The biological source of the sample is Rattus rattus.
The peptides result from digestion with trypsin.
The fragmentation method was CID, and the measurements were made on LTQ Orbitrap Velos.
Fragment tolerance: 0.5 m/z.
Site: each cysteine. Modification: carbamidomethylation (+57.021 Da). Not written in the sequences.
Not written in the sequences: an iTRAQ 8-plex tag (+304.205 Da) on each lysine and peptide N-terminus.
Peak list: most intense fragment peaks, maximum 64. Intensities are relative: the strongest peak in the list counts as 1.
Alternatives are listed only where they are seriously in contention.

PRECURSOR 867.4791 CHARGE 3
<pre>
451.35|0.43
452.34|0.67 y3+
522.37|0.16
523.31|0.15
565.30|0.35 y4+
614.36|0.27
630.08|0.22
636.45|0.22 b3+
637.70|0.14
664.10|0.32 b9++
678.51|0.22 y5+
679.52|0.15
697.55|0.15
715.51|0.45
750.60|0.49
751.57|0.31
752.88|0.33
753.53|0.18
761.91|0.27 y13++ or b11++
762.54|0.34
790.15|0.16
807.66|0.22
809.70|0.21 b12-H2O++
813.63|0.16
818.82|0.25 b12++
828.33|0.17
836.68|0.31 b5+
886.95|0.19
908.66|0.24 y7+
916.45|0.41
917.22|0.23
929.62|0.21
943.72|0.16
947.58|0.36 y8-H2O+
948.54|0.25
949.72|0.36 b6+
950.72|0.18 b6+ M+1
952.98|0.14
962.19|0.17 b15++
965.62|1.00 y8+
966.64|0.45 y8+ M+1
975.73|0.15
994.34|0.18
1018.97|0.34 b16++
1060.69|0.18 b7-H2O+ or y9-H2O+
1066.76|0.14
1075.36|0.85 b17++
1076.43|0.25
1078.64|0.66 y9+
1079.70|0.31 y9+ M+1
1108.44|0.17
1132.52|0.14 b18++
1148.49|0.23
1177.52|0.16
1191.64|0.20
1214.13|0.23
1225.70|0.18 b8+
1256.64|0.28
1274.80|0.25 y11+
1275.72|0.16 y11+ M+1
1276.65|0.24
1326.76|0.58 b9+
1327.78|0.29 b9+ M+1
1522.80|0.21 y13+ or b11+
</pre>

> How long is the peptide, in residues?
20 residues.

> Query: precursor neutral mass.
2599.415 Da; that is (m/z − 1.00728) times 3.

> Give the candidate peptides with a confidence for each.
AFITVLEM(+15.99)TPVLGTEIINYR
Confidence: 0.99

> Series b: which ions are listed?
b3, b5, b6, b8, b9, b12, b15, b16, b17 and b18.